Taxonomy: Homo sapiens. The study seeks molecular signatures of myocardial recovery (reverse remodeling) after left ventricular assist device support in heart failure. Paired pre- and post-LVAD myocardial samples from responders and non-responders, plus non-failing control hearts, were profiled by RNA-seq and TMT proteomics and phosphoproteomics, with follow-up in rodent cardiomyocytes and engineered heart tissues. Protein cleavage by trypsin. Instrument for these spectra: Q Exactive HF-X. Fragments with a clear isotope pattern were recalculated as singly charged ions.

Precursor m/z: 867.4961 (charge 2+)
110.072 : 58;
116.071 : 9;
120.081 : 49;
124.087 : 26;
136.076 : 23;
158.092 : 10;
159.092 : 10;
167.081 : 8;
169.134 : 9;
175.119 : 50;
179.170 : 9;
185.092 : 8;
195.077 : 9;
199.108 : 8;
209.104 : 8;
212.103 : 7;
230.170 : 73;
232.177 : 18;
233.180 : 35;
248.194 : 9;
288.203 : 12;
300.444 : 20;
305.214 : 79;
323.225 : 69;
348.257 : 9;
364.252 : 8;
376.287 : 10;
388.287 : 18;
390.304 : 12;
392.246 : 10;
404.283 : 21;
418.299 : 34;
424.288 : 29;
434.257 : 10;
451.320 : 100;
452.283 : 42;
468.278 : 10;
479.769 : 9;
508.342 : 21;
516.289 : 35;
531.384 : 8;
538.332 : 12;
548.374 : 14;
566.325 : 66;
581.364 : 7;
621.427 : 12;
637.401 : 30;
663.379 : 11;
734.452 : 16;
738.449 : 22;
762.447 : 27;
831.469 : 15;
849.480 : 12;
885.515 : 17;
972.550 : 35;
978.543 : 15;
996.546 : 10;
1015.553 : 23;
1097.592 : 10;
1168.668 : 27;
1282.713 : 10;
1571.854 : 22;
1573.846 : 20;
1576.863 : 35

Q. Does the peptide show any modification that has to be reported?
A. Yes, the peptide has a TMTpro tag on the N-terminus and a TMTpro tag on K9.

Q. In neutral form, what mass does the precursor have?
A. Multiplying (m/z − 1.00728) by 2 gives a neutral mass of 1732.978 Da.

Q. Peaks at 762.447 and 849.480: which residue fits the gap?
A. Taking the difference yields 87.033, in agreement with serine (S), residue mass 87.032.

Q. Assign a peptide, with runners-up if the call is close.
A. (+304.21)-FNPVSFTWK(+304.21)
Match probability: 0.99

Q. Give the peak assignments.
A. y1 (451.320), whole tag (305.214), b2 (566.325), imm F (120.081), b1 (452.283), y5 (972.550), y2 (637.401), a1 (424.288), b4 (762.447), y7 (1168.668), y3 (738.449), y4 (885.515), a4 (734.452), b5-H2O (831.469), b6-H2O (978.543), a2 (538.332), b5 (849.480), b3 (663.379), y4-H2O++ (434.257), y8 (1282.713), b6 (996.546), b7 (1097.592), imm W (159.092)

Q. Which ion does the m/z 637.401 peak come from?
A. The signal at m/z 637.401 corresponds to y2, namely the last 2 residues (WK), charge 1+.

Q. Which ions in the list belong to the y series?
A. y1, y2, y3, y4, y5, y7 and y8.

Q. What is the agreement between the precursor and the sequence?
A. The theoretical value, m/z 867.4972, yields a relative error of -1.2 ppm.